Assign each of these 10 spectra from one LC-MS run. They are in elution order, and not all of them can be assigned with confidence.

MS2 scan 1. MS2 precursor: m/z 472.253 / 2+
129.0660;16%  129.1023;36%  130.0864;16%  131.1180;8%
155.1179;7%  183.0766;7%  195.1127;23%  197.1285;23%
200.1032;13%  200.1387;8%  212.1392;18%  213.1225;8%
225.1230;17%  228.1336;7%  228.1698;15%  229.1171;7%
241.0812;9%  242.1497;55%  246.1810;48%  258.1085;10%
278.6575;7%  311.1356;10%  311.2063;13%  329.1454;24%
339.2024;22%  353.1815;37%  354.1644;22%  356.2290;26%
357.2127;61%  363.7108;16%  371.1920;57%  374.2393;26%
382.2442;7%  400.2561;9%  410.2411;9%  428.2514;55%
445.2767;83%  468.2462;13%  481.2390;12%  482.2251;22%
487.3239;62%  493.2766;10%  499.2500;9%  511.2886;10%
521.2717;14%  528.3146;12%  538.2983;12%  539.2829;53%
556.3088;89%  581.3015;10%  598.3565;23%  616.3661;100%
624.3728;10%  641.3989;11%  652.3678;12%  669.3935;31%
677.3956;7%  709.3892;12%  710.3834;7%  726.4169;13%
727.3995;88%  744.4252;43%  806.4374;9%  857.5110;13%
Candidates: no confident match
Some peaks fit a peptide that may have been co-isolated: KVEAQLQELQVK/3 at m/z 471.61, with 228.1698: b2; 246.1810: y2; 357.2127: b3; 374.2393: y3; 428.2514: b4; 487.3239: y4; 556.3088: b5; 616.3661: y5; 669.3935: b6; 744.4252: y6; 857.5110: y7

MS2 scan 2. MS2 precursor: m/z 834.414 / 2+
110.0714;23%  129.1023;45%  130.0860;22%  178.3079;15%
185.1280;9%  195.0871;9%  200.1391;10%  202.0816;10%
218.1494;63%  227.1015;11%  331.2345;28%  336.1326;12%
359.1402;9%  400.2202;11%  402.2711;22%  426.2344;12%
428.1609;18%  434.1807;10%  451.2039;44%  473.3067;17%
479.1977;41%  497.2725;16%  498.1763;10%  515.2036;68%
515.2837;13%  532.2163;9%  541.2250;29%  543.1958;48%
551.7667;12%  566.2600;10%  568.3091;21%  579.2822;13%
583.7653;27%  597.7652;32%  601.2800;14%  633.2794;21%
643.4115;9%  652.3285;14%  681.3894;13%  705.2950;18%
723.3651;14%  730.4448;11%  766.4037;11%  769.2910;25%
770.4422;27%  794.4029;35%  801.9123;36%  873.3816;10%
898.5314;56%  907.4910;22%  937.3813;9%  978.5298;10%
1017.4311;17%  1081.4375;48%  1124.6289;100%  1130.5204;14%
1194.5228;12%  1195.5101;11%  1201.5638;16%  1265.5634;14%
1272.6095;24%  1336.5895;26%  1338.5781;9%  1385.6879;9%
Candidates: unassigned
Some peaks fit a peptide that may have been co-isolated: SNM[Oxidation]GHPEPASGLAALAK/2 at m/z 833.92, with 202.0816: b2; 218.1494: y2; 331.2345: y3; 402.2711: y4; 473.3067: y5; 543.1958: b5; 643.4115: y7; 730.4448: y8; 769.2910: b7; 898.5314: y10; 937.3813: b9; 1081.4375: b11; 1124.6289: y12; 1194.5228: b12; 1265.5634: b13; 1336.5895: b14

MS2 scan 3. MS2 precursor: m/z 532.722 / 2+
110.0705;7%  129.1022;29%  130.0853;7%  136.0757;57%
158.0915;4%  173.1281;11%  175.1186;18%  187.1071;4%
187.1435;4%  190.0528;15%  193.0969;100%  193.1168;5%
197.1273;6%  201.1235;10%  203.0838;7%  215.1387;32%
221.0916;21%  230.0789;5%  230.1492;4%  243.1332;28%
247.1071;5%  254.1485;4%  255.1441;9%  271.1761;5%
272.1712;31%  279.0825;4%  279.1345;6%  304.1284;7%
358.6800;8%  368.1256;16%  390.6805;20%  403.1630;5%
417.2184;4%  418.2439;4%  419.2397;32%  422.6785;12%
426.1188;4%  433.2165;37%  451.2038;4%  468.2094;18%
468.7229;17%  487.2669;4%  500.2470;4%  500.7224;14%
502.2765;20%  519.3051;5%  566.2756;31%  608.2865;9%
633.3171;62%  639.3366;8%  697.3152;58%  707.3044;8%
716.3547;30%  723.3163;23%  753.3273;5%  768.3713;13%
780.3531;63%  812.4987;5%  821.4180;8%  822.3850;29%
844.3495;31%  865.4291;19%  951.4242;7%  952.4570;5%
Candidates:
#1 GYM[Oxidation]MM[Oxidation]FPR (98%)
Annotated peaks: 193.0969: a2; 780.3531: y6-64; 633.3171: y5-64; 697.3152: y5; 136.0757: Y immonium; 419.2397: y3; 272.1712: y2; 844.3495: y6; 566.2756: y4; 221.0916: b2; 502.2765: y4-64; 390.6805: y6-64^2+; 175.1186: y1; 368.1256: b3; 500.7224: prec-64^2+; 422.6785: y6^2+; 255.1441: y2-17; 203.0838: b2-18; 304.1284: b3-64; 158.0915: y1-17; 426.1188: M[Oxidation]MM[Oxidation] internal

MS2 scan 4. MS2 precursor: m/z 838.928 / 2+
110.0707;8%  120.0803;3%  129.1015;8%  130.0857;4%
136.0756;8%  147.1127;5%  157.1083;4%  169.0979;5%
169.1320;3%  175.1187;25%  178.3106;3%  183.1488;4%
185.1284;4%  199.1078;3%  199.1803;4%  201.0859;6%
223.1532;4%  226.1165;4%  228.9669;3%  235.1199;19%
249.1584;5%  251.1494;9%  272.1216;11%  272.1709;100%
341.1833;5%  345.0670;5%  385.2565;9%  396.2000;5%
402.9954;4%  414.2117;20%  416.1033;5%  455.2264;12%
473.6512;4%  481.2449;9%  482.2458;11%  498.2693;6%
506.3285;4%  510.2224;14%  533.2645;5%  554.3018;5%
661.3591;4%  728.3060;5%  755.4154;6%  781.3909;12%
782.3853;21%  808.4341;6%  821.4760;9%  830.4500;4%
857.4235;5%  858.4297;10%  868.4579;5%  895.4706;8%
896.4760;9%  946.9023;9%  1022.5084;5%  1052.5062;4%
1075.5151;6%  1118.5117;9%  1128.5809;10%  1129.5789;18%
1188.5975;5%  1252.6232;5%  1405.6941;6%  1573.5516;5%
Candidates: none found

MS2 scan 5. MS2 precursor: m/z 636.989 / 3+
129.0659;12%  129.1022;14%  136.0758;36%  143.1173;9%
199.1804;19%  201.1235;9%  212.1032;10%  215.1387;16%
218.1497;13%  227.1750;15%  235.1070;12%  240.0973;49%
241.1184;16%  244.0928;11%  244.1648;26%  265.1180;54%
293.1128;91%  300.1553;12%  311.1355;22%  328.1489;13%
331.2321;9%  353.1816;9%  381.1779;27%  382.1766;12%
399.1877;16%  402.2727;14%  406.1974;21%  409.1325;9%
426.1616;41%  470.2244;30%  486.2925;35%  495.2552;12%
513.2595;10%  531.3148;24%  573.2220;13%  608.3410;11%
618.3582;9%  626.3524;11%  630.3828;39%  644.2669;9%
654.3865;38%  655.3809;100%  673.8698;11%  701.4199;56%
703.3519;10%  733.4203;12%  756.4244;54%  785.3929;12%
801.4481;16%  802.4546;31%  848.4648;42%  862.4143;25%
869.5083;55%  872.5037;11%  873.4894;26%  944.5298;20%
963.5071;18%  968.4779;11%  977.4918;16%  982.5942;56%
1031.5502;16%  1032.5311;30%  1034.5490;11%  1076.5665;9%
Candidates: no confident match

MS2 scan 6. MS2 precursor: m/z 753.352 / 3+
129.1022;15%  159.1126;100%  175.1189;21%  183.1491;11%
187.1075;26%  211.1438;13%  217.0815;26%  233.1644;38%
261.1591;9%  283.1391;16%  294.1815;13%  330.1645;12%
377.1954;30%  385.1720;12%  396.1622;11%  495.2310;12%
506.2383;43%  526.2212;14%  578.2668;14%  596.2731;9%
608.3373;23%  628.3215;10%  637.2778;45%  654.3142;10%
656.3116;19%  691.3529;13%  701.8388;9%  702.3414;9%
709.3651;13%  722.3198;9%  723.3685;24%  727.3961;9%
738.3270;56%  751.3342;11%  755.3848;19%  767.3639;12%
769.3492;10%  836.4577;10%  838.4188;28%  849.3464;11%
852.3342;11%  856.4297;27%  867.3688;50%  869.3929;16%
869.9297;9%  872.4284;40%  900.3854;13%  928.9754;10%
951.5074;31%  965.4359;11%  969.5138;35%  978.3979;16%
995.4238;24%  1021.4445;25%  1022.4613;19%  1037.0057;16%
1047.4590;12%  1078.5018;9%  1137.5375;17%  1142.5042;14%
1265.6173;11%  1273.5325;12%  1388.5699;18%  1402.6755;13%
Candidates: unassigned

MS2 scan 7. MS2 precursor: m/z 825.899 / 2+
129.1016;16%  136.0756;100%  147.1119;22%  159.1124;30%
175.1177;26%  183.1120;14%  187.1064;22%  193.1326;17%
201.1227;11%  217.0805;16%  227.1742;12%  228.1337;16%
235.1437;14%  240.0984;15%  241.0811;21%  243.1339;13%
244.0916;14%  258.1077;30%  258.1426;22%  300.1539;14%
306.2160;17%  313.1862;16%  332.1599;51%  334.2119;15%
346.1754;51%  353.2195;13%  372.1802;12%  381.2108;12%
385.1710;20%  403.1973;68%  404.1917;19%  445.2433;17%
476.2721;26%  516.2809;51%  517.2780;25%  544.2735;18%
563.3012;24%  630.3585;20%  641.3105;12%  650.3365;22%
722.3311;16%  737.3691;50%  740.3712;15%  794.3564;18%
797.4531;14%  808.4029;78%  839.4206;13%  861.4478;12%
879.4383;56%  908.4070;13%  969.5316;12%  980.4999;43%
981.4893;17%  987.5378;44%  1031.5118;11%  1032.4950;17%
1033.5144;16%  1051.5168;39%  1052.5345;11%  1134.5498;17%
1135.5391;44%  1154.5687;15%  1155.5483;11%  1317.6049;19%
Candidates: no reliable match

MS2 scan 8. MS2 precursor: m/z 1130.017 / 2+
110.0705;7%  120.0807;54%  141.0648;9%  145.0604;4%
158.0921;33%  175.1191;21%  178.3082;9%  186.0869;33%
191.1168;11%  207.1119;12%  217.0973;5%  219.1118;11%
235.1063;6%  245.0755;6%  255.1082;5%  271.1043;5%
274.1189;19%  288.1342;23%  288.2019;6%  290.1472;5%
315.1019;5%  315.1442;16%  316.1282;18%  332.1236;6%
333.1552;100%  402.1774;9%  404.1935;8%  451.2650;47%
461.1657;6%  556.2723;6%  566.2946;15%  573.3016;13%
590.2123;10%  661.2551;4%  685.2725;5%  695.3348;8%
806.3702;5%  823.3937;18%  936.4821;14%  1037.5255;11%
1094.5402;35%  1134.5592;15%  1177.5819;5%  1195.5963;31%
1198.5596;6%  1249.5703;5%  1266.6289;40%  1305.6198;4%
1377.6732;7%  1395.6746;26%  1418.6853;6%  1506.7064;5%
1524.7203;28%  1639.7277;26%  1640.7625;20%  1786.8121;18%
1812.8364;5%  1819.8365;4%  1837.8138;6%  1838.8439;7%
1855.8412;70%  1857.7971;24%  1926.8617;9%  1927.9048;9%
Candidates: unknown

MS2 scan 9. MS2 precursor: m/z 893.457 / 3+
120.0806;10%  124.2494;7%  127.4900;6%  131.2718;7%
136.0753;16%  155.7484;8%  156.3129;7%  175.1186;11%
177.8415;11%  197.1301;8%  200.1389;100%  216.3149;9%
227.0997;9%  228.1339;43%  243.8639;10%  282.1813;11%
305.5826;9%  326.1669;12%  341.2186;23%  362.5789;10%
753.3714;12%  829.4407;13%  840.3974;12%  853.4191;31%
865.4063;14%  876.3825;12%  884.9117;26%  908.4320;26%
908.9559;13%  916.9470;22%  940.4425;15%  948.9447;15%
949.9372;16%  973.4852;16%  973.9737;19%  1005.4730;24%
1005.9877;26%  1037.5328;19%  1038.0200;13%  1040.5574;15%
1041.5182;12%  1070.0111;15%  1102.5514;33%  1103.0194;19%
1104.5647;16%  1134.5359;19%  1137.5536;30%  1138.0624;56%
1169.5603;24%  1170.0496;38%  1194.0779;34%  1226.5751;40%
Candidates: not identified

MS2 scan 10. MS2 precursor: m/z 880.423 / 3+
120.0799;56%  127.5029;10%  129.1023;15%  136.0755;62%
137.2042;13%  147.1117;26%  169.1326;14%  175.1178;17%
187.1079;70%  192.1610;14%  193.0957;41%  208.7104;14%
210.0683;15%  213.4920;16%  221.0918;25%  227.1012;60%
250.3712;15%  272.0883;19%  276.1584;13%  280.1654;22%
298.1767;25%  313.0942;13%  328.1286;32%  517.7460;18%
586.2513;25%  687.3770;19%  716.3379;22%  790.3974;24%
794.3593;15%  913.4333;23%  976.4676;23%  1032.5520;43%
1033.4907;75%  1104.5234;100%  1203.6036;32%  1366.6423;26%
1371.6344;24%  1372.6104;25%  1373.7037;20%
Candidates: no peptide assigned

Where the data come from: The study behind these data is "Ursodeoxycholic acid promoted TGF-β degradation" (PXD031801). The analysed material came from Mus musculus. For digestion, trypsin was used. Precursors were fragmented using HCD; instrument: Orbitrap Fusion Lumos.